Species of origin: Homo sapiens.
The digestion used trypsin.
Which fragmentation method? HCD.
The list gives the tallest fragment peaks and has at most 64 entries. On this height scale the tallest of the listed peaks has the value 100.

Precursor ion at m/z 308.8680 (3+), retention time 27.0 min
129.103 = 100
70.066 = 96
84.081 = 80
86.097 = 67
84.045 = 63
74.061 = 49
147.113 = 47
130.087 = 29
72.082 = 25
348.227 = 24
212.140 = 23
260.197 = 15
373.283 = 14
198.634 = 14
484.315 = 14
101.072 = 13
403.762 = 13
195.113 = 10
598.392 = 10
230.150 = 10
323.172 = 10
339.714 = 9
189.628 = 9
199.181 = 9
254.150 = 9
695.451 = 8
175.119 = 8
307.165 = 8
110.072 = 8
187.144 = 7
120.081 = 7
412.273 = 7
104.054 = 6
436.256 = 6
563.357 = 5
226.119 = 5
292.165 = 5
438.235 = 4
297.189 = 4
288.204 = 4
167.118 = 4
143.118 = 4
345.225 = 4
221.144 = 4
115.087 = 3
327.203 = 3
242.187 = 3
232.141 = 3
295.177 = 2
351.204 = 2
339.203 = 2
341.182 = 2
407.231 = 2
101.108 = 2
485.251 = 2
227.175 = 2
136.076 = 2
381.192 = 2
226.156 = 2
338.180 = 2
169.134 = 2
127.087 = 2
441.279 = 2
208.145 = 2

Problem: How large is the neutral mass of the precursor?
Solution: 923.582 Da [(m/z − 1.00728) × 3].

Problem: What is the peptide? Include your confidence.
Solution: TKPPQLLK [99%]

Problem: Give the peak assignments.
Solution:
- 70.066: imm. P
- 74.061: y1++
- 84.045: imm. Q-NH3
- 84.081: imm. K-NH3
- 86.097: imm. L/I
- 101.072: imm. Q
- 101.108: imm. K
- 129.103: y1-H2O
- 130.087: y1-NH3
- 147.113: y1
- 167.118: internal PP-CO
- 187.144: y3++
- 195.113: internal PP
- 199.181: internal LL-CO
- 212.140: b2-H2O
- 226.119: internal PQ
- 226.156: internal KP
- 227.175: internal LL
- 230.150: b2
- 242.187: y2-H2O
- 260.197: y2
- 323.172: internal PPQ
- 327.203: b3
- 339.203: internal PQL
- 339.714: y6-NH3++
- 348.227: y6++
- 373.283: y3
- 403.762: y7-NH3++
- 407.231: b4-NH3
- 412.273: y7++
- 436.256: internal PPQL
- 484.315: y4-NH3
- 598.392: y5
- 695.451: y6

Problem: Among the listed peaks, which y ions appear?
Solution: y1, y2, y3, y5, y6 and y7.

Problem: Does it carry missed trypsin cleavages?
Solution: None.

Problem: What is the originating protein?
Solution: Midasin (MDN1, Q9NU22), residues 349 to 356.